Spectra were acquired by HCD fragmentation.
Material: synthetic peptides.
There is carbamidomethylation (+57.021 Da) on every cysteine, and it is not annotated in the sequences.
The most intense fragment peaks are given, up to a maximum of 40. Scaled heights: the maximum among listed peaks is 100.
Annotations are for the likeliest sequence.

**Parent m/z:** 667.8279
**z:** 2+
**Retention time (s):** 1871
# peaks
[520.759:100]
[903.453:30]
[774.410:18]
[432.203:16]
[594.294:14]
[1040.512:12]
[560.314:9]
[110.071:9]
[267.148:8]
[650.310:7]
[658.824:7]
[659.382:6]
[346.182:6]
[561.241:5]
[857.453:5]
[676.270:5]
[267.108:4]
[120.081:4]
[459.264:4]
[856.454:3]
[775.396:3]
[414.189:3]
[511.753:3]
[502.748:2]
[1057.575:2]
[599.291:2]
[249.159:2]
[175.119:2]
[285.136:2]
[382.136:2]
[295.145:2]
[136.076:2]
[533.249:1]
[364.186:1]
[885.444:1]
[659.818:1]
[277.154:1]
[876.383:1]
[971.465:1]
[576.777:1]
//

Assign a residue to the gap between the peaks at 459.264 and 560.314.
Subtraction gives 101.050, which matches the residue mass of threonine (T) (101.048).

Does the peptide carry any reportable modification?
The answer is no.

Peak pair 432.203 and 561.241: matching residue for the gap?
The interval measures 129.038 and matches glutamate (E), residue mass 129.043.

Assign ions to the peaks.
[(175.119, "y(1) +R"), (346.182, "y(3) +GN"), (459.264, "y(4) +L"), (560.314, "y(5) +T"), (659.382, "y(6) +V"), (774.410, "y(7) +D"), (903.453, "y(8) +E"), (1040.512, "y(9) +H"), (520.759, "y(9)++"), (594.294, "y(10)++ +F"), (295.145, "b(2) +FF"), (432.203, "b(3) +H"), (561.241, "b(4) +E"), (676.270, "b(5) +D"), (876.383, "b(7) +VT"), (885.444, "y(8)-H2O"), (511.753, "y(9)-H2O++"), (414.189, "b(3)-H2O"), (971.465, "b(8)-H2O"), (267.148, "a(2)"), (533.249, "a(4)"), (658.824, "precursor-H2O++"), (267.108, "internal HE"), (285.136, "internal FH"), (382.136, "internal HED"), (110.071, "imm H"), (120.081, "imm F")]

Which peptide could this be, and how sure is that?
FFHEDVTLGNR
Confidence in the match: 0.99

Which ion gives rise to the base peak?
m/z 520.759 represents y(9)++, namely the last 9 residues (HEDVTLGNR), charge 2+.